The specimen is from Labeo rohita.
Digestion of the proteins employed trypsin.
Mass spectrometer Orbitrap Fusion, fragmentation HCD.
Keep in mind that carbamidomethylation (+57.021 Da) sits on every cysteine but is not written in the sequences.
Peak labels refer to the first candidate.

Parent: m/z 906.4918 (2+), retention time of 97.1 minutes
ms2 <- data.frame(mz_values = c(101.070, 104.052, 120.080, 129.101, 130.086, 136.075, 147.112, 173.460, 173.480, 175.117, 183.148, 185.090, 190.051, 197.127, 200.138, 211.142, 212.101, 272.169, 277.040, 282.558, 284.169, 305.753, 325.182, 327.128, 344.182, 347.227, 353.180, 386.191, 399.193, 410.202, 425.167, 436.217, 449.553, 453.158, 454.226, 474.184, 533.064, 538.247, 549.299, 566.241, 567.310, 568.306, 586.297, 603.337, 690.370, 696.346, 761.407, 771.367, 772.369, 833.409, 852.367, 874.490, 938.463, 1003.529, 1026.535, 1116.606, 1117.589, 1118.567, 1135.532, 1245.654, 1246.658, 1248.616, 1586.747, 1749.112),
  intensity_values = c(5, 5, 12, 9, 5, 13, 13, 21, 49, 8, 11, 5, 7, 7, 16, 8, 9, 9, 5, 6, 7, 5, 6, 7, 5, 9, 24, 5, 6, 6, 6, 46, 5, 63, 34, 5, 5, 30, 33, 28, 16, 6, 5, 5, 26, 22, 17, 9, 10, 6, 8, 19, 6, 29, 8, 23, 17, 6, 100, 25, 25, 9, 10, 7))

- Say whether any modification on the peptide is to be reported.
  Yes (cyclisation to pyroglutamate on the N-terminus).

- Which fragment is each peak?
  147.112,y1 +K
347.227,y3 +SL
603.337,y5 +QQ
690.370,y6 +S
761.407,y7 +A
874.490,y8 +L
1003.529,y9 +E
1116.606,y10 +I
1245.654,y11 +E
353.180,b3 +(-17.03)-QIQ
454.226,b4 +T
567.310,b5 +L
696.346,b6 +E
938.463,b8 +IE
129.101,y1-H2O
130.086,y1-NH3
436.217,b4-H2O
549.299,b5-H2O
197.127,a2
325.182,a3
101.070,imm Q
1246.658,y11 13C

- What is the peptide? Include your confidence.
  (-17.03)-QIQTLEIELASQQSLK
Estimated confidence: secure, 99%
Runners-up: none close

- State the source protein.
  Type I cytoskeletal 18-like protein (ROHU_011715, A0A498L6M3), residues 310 to 325 (shared; other genes: 1).

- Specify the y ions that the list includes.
  y1, y3, y5, y6, y7, y8, y9, y10 and y11.

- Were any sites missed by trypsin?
  Missed sites: 0.

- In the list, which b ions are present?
  b3, b4, b5, b6 and b8.